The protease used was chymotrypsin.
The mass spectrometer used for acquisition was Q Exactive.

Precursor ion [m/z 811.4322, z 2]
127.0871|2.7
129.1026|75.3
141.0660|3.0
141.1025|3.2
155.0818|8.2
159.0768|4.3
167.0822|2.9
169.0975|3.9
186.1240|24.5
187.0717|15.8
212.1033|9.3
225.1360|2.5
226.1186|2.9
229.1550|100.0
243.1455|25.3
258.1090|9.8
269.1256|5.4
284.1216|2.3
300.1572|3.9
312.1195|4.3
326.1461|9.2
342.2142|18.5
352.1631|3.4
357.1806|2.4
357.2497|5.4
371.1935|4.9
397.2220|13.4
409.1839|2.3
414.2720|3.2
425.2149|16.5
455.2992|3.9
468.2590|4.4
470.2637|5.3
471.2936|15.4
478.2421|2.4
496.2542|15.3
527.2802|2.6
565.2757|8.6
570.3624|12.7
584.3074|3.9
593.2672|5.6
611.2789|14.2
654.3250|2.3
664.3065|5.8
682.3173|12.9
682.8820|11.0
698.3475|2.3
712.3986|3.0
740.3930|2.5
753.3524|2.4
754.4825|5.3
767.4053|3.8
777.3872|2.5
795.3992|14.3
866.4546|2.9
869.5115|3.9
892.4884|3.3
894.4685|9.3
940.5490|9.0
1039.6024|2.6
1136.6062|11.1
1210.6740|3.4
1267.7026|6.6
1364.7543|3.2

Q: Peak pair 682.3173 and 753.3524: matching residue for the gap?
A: The gap comes to 71.0351. The residue that fits is alanine (A), residue mass 71.0371.

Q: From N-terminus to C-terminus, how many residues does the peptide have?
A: 19 residues in total.

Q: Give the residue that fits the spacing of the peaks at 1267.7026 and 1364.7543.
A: Between the peaks lies a gap of 97.0517, matching proline (P), for which the residue mass is 97.0528.

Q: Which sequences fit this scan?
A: ADAPGGGGVADAIVGGKPL (near certain, 99%)

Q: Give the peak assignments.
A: y2 (229.1550), y3 (357.2497), y4 (414.2720), y5 (471.2936), y6 (570.3624), y8 (754.4825), y9 (869.5115), y10 (940.5490), y14 (1210.6740), y15 (1267.7026), y16 (1364.7543), y16^2+ (682.8820), b2 (187.0717), b3 (258.1090), b9 (682.3173), b10 (753.3524), y18-NH3^2+ (767.4053), b9-H2O (664.3065), a2 (159.0768), a9 (654.3250), internal PGG (212.1033), internal APG (226.1186), internal GGK (243.1455), internal PGGG (269.1256), internal DAI (300.1572), internal PGGGG (326.1461), internal VGGK (342.2142), internal VADA (357.1806), internal ADAI (371.1935), internal PGGGGV (425.2149)

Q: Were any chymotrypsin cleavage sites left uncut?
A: No missed cleavages.

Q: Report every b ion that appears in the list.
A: b2, b3, b9 and b10.

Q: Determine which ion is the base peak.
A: The m/z 229.1550 peak is y2, meaning the last 2 residues (PL), charge 1+.

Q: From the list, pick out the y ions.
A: y2, y3, y4, y5, y6, y8, y9, y10, y14, y15 and y16.